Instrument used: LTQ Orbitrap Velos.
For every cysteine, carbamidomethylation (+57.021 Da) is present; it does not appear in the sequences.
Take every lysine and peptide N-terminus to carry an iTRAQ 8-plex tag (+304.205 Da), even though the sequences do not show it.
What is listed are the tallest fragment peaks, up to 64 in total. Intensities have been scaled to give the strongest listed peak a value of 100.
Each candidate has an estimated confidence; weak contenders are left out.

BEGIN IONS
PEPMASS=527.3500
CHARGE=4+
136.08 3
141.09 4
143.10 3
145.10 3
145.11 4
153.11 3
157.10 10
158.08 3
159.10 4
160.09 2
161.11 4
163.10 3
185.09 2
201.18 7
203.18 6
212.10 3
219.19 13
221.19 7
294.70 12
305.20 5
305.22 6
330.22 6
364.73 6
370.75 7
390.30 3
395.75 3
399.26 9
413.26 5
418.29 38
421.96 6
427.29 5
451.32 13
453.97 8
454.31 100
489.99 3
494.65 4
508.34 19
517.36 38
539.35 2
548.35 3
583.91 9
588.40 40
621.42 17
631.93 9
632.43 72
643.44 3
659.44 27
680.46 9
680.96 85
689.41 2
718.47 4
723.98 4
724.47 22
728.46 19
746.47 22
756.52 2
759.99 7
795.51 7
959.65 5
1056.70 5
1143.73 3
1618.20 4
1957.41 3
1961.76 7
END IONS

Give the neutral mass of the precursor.
Multiplying (m/z − 1.00728) by 4 gives a neutral mass of 2105.371 Da.

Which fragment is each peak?
451.32 y1
508.34 y2
621.42 y3
583.91 y5²⁺
632.43 y6²⁺
421.96 y6³⁺
680.96 y7²⁺
454.31 y7³⁺
724.47 y8²⁺
759.99 y9²⁺
795.51 y10²⁺
418.29 b1
517.36 b2
588.40 b3
659.44 b4
746.47 b5
728.46 b5-H2O
390.30 a1
718.47 a5
157.10 internal-SP-CO
185.09 internal-SP
643.44 internal-PLK
756.52 internal-PLKL
305.22 intact tag

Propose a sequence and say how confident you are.
IVAASPPLKLGK
Certainty: very strong, 99%

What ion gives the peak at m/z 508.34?
The peak at m/z 508.34 is the ion y2, which here means the last 2 residues (GK), charge 1+.

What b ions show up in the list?
b1, b2, b3, b4 and b5.